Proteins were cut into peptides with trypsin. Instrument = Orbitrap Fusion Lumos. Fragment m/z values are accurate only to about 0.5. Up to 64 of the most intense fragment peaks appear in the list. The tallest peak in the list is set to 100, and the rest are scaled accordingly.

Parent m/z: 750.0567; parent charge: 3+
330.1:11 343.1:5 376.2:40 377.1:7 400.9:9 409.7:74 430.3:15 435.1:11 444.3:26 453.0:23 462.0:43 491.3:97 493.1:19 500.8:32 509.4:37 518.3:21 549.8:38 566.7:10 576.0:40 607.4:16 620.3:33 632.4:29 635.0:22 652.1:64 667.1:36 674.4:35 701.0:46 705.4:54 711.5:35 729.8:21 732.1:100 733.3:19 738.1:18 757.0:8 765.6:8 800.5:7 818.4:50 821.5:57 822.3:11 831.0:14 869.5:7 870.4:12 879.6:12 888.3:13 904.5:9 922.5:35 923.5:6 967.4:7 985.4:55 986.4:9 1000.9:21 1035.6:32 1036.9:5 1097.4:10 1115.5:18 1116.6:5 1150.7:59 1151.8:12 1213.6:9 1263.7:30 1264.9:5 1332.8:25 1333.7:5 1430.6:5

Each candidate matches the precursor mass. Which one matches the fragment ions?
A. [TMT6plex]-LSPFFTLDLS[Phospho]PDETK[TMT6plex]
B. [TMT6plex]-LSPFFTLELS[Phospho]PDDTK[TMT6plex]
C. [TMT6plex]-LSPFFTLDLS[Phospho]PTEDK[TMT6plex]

Which one? C, [TMT6plex]-LSPFFTLDLS[Phospho]PTEDK[TMT6plex].

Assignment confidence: firm
What each peak is: 376.2 y1, 377.1 y1 M+1, 409.7 y5^2, 430.3 b2, 444.3 y6-H3PO4^2, 491.3 y2, 493.1 y6^2, 500.8 y7-H3PO4^2, 509.4 b7-H2O^2 or b3-H2O, 518.3 b7^2, 549.8 y7^2, 566.7 b8-H2O^2, 576.0 b8^2, 607.4 y8^2, 620.3 y3, 632.4 b9^2, 667.1 b10-H3PO4^2, 674.4 b4, 800.5 y5-H2O, 818.4 y5, 821.5 b5, 822.3 b5 M+1, 870.4 b13-H2O^2, 879.6 b13^2, 888.3 b14-H3PO4^2, 904.5 b6-H2O or y14-H3PO4^2, 922.5 b6, 923.5 b6 M+1, 967.4 y6-H2O, 985.4 y6, 986.4 y6 M+1, 1035.6 b7, 1115.5 y8-H3PO4, 1116.6 y8-H3PO4 M+1, 1150.7 b8, 1151.8 b8 M+1, 1213.6 y8, 1263.7 b9, 1332.8 b10-H3PO4, 1333.7 b10-H3PO4 M+1, 1430.6 b10